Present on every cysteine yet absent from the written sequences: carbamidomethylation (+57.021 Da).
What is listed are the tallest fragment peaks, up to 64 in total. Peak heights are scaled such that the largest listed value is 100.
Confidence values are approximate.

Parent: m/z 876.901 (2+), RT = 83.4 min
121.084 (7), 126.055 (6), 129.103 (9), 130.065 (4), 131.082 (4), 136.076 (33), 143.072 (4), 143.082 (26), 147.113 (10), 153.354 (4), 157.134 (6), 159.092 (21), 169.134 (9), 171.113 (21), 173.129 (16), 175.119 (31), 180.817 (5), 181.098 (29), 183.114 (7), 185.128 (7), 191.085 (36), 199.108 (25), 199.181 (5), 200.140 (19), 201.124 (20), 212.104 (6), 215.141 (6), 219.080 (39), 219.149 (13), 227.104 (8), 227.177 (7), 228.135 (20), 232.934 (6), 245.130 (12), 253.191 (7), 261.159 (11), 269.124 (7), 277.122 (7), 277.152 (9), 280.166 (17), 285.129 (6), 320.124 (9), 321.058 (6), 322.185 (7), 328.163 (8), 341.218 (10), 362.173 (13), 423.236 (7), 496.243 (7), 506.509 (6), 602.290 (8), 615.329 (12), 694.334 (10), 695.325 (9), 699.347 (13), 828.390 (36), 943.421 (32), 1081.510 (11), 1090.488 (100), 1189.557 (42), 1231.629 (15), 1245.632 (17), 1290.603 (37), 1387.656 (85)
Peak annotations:
y1 +R	175.119
y2 +F	322.185
y3 +T	423.236
y5 +FE	699.347
y6 +E	828.390
y7 +D	943.421
y8 +F	1090.488
y9 +V	1189.557
y10 +T	1290.603
y11 +P	1387.656
y11++	694.334
b2 +SM	219.080
a2	191.085
int(PT-CO)	171.113
int(TV-CO)	173.129
int(PT-H2O)	181.098
int(TV-H2O)	183.114
int(PT)	199.108
int(TV)	201.124
int(FP)	245.130
int(EF)	277.122
int(VFD)	362.173
Peptide call: SMFPTVFDEFETFR
Conf.: very strong
Chemical formula: C82H113N17O24S
Monoisotopic mass: 1751.7865 Da
Explained intensity: 60%
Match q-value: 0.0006
Precursor neutral mass: 1751.787 Da

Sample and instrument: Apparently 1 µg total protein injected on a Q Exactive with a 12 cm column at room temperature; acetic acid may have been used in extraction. The protein sample was treated with trypsin for digestion. Fragmentation mode: HCD.